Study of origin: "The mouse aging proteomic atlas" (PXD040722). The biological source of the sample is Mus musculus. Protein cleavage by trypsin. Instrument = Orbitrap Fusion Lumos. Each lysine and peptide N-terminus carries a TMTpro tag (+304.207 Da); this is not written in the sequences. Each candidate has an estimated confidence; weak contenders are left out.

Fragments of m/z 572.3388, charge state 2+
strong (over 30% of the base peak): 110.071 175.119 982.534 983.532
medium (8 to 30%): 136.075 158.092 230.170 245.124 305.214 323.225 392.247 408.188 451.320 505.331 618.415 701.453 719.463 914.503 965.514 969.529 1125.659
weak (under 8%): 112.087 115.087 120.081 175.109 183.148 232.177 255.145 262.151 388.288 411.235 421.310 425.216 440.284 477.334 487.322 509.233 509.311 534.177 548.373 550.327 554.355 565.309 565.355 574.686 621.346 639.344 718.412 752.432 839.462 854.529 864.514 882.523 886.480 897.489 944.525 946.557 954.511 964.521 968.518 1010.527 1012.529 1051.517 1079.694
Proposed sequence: SILTYSR
ID confidence: firm, 99%
Elemental formula: C45[13C]7H87N11[15N]2O15 | Intensity explained: 36% | Bonds covered: 6 of 6 | Protein: Phosphoinositide 3-kinase regulatory subunit 4 (Pik3r4, Q8VD65) | Protein's organism: Mus musculus | Precursor neutral mass: 1142.663 Da | Stretches of unproven order: none
Fragment matches:
- 175.119: y1
- 262.151: y2
- 425.216: y3
- 639.344: y5
- 752.432: y6
- 392.247: b1
- 505.331: b2
- 618.415: b3
- 719.463: b4
- 882.523: b5
- 158.092: y1-NH3
- 245.124: y2-NH3
- 408.188: y3-NH3
- 509.233: y4-NH3
- 487.322: b2-H2O
- 701.453: b4-H2O
- 864.514: b5-H2O
- 477.334: a2
- 854.529: a5
- 112.087: imm(R-NH3)
- 136.075: imm(Y)
- 305.214: whole tag